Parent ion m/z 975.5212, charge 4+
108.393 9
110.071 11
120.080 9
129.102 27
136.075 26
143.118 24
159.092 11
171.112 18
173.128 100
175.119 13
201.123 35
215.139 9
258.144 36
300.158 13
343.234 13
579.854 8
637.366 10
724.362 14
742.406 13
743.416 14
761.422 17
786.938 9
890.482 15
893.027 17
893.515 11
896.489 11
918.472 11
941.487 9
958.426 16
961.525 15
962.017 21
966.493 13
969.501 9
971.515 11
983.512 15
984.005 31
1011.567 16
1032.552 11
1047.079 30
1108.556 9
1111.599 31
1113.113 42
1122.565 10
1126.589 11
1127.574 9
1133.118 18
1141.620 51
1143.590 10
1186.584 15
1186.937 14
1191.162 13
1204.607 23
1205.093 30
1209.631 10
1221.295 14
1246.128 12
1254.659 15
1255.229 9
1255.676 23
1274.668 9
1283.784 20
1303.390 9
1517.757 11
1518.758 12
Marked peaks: 175.119 y1 +R; 579.854 y10(2+); 637.366 y11(2+) +D; 786.938 y14(2+) +ALD; 893.027 y16(2+) +LV; 1113.113 y20(2+); 742.406 y20(3+); 1141.620 y21(2+) +G; 761.422 y21(3+); 1191.162 y22(2+) +V; 1126.589 b10; 724.362 b13(2+) +TYG; 1518.758 b14 +A; 1133.118 y21-17(2+); 1209.631 b11-18; 110.071 immonium H; 136.075 immonium Y
Peptide candidates: {"AQLVSHVYDLTYGAVGPEDVLVALDDSIVRGTTLRR": "45%", "AQLVSHVYDLTYGAVGPEDVLVAIDDSIVRGTTLRR": "45%"}
I/L variants: identical fragment masses.
Precursor neutral mass: 3898.056 Da

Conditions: Organism of origin: Akkermansia muciniphila ATCC BAA-835. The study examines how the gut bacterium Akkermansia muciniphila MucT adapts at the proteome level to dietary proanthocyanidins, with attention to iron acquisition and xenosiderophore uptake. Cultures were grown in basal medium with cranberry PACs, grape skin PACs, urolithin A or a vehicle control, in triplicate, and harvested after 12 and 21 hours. Sample details: strain: MucT (ATCC BAA-835); material: cells; medium: basal medium; treatment: vehicle control; time: 21 h. For digestion, trypsin was used. Fragment spectra were generated by HCD and measured on Orbitrap Exploris 480.